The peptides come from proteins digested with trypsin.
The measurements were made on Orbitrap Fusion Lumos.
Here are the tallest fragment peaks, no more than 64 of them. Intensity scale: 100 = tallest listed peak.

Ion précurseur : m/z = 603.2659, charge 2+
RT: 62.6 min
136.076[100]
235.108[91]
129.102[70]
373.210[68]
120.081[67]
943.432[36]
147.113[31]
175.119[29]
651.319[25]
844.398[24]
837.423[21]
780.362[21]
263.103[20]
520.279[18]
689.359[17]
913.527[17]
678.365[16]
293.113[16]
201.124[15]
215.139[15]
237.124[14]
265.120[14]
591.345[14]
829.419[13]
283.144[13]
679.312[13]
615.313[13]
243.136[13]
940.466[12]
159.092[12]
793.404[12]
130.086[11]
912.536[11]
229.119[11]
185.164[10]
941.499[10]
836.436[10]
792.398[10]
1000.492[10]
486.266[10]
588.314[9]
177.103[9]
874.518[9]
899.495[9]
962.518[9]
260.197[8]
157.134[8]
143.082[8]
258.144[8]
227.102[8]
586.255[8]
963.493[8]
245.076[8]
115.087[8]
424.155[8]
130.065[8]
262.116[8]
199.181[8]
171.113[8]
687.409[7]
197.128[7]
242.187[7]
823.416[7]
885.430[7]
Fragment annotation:
- immonium F, 120.081
- y1-H2O, 129.102
- y1-NH3, 130.086
- immonium Y, 136.076
- y1, 147.113
- internal PE, 227.102
- a2, 235.108
- y2-H2O, 258.144
- b2, 263.103
- internal YE-CO, 265.120
- internal YE, 293.113
- y3, 373.210
- internal YEM, 424.155
- y4, 520.279
- y5, 651.319
- y6, 780.362
- y7, 943.432
Best candidate: DFYEMFPEK
Confidence: 99%
Elemental formula: C57H76N10O17S
Calculated mass: 1204.5111 Da
Precursor mass error: +5.1 ppm
Intensity explained: 53%
Bond coverage: 6 of 8
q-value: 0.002
Neutral mass: 1204.517 Da